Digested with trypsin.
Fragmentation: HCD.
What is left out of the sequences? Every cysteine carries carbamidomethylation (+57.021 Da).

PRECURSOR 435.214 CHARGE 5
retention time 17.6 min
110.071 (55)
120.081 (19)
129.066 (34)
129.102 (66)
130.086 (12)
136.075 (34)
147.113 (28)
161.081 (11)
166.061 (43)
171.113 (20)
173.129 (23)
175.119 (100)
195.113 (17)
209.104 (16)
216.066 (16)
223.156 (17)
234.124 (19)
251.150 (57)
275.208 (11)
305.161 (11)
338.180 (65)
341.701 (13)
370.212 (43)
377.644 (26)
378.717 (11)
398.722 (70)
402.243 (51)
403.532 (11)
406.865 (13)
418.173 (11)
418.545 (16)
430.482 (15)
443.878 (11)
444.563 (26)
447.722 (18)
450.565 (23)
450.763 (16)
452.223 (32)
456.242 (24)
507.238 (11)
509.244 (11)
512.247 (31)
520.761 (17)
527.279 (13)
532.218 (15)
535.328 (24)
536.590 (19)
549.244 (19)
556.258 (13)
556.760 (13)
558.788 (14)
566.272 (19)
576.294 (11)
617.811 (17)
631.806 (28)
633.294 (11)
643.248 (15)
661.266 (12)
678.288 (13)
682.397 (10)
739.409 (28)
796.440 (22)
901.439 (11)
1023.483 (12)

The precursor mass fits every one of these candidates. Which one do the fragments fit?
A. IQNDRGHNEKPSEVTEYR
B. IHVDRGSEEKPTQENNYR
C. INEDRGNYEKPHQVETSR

Best fit: B

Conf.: 99%
Marked peaks: 110.07 = immonium H, 136.08 = immonium Y, 161.08 = y2-NH3++, 175.12 = y1+, 223.16 = a2+, 251.15 = b2+, 338.18 = y2+, 447.72 = b8++, 450.57 = b12+++, 452.22 = y3+, 456.24 = internal-EKPT, 512.25 = b9++, 549.24 = y4-NH3+, 566.27 = y4+, 576.29 = b10++, 678.29 = y5-NH3+, 1023.48 = b9+